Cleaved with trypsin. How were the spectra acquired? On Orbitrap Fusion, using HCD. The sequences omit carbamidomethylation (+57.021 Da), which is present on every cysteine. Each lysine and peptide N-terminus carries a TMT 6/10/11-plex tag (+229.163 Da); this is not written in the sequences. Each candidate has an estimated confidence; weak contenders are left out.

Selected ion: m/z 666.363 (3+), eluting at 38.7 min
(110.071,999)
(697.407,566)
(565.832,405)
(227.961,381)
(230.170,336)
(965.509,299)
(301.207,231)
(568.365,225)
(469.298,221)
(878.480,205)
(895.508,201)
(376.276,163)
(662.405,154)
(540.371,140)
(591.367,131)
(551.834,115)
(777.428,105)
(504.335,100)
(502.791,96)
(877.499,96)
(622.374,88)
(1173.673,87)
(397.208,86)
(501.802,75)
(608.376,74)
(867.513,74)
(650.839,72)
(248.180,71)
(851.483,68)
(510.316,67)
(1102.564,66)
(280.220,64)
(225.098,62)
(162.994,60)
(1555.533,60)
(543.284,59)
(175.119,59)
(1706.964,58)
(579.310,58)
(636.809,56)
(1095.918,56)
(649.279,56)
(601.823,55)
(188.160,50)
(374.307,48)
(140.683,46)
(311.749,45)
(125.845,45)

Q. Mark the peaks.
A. 376.28 is y(1) +K; 504.34 is y(2) +Q; 591.37 is y(3) +S; 662.41 is y(4) +A; 777.43 is y(5) +D; 878.48 is y(6) +T; 965.51 is y(7) +S; 1102.56 is y(8) +H; 650.84 is y(10)^2 +PT; 301.21 is b(1) +A; 469.30 is b(3) +PA; 568.37 is b(4) +V; 697.41 is b(5) +E; 895.51 is b(7) +PT; 877.50 is b(7)-18; 601.82 is b(10)-18^2; 540.37 is a(4); 867.51 is a(7); 225.10 is int HS; 397.21 is int PAVE; 110.07 is imm. H; 230.17 is cleaved tag

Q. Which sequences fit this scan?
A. APAVEPTHSTDASQK
Probability correct: 0.99
Lower-ranked matches: none close